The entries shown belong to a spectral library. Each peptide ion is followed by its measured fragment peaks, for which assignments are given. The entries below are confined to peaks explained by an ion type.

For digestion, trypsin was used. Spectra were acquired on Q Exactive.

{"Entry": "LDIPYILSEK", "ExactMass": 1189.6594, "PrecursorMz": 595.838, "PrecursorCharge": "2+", "ms2": [[136.076,100,"imm Y"],[374.207,79,"internal-IPY"],[129.103,63,"y(1)-H2O"],[849.468,60,"y(7)"],[201.124,55,"a(2)"],[229.118,51,"b(2)"],[147.113,48,"y(1)"],[363.187,36,"y(3)"],[130.086,34,"y(1)-NH3"],[476.268,33,"y(4)"],[589.354,23,"y(5)"],[752.416,20,"y(6)"],[425.237,19,"y(7) 2+"],[487.290,11,"internal-IPYI"],[276.155,10,"y(2)"]]}
Posterior probability: 99%

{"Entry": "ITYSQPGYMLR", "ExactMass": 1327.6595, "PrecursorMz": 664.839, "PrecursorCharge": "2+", "ms2": [[736.382,100,"y(6)"],[136.076,78,"imm Y"],[951.475,30,"y(8)"],[175.119,21,"y(1)"],[1114.541,21,"y(9)"],[187.145,20,"a(2)"],[237.123,19,"internal-TY-CO"],[215.140,16,"b(2)"],[318.145,15,"internal-PGY"],[197.129,14,"b(2)-H2O"],[101.070,13,"imm Q"],[719.353,12,"y(6)-NH3"],[1215.573,12,"y(10)"],[864.439,9,"y(7)"],[449.187,8,"internal-PGYM"],[265.119,8,"internal-TY"],[639.328,7,"y(5)"],[155.082,6,"internal-PG"],[847.417,6,"y(7)-NH3"],[360.193,6,"b(3)-H2O"],[216.098,5,"internal-SQ"],[419.243,5,"y(3)"],[251.103,5,"internal-YS"],[223.109,4,"internal-YS-CO"],[562.270,4,"internal-PGYML"],[288.203,4,"y(2)"],[233.092,3,"internal-YS-H2O"],[271.177,3,"y(2)-NH3"],[402.219,3,"y(3)-NH3"],[158.093,2,"y(1)-NH3"],[198.087,2,"internal-SQ-H2O"],[112.087,2,"imm R-NH3"],[934.443,2,"y(8)-NH3"]]}
Posterior probability: 99%

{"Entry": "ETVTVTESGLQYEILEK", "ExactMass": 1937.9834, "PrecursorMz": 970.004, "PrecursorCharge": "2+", "ms2": [[413.205,100,"b(4)-H2O"],[213.087,91,"b(2)-H2O"],[201.124,55,"internal-TV"],[231.097,55,"b(2)"],[312.155,46,"b(3)-H2O"],[1409.718,39,"y(12)"],[258.145,37,"y(2)-H2O"],[431.212,34,"b(4)"],[173.128,31,"internal-TV-CO"],[502.321,28,"y(4)"],[1179.605,27,"y(10)"],[302.172,27,"a(3)"],[389.240,24,"y(3)"],[183.113,22,"internal-TV-H2O"],[203.103,21,"a(2)"],[129.103,21,"y(1)-H2O"],[147.113,20,"y(1)"],[293.114,20,"internal-YE"],[217.082,19,"internal-ES"],[330.167,18,"b(3)"],[276.156,17,"y(2)"],[631.361,17,"y(5)"],[102.056,14,"a(1)"],[794.426,12,"y(6)"],[421.169,11,"internal-QYE"],[512.274,10,"b(5)-H2O"],[1092.599,10,"y(9)"],[1308.651,10,"b(12)"],[130.086,7,"y(1)-NH3"],[406.199,7,"internal-YEI"],[905.467,7,"y(16) 2+"]]}
Posterior probability: 99%